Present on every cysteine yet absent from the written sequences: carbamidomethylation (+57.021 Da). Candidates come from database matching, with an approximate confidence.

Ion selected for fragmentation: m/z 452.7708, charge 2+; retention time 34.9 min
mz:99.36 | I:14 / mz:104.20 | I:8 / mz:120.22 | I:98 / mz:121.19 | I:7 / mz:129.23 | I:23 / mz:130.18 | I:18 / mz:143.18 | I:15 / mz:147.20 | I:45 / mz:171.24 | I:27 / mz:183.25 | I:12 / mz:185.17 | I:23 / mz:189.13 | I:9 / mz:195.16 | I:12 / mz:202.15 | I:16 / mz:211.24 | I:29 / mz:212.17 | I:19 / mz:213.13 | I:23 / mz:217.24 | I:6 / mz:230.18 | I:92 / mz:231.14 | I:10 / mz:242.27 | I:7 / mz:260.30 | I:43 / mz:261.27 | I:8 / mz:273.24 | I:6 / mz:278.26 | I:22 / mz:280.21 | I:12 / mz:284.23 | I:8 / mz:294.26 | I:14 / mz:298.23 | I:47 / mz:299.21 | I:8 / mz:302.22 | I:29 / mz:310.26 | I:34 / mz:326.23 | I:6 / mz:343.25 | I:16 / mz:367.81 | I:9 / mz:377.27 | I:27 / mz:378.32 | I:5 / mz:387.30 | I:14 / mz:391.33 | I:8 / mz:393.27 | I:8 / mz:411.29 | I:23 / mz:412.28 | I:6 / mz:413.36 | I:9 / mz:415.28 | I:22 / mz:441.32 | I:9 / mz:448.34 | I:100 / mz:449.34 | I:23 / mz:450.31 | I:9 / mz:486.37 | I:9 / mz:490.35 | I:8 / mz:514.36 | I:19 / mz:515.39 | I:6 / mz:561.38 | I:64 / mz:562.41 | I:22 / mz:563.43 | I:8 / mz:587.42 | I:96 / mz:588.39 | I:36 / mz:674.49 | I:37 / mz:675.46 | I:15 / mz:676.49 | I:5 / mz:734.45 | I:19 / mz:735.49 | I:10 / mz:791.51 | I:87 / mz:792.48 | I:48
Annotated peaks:
147.20  y1
278.26  y2
377.27  y3
490.35  y4
587.42  y5
294.26  y5(2+)
734.45  y6
367.81  y6(2+)
791.51  y7
171.24  b2
415.28  b4
129.23  y1-H2O
260.30  y2-H2O
143.18  a2
104.20  imm M
120.22  imm F
378.32  y3 13C
588.39  y5 13C
735.49  y6 13C
792.48  y7 13C
Hits:
1. IGFPLVMK (prob. 0.99)
Molecular formula: C44H73N9O9S; Theoretical neutral mass: 903.5252 Da; Error: +2.0 ppm; Bond coverage: 7 of 7; Species: Nitrosopumilus maritimus; Precursor neutral mass: 903.527 Da

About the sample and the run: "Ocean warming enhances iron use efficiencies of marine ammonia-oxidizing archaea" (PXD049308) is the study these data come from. Sample: Nitrosopumilus maritimus SCM1. The sample: strain: SCM1; material: whole cells; medium: trace metal clean medium with 1 mM ammonia. Protease for the digest: trypsin. Instrument for these spectra: Orbitrap Fusion. Fragments were measured at unit resolution, so match them within 0.5 m/z.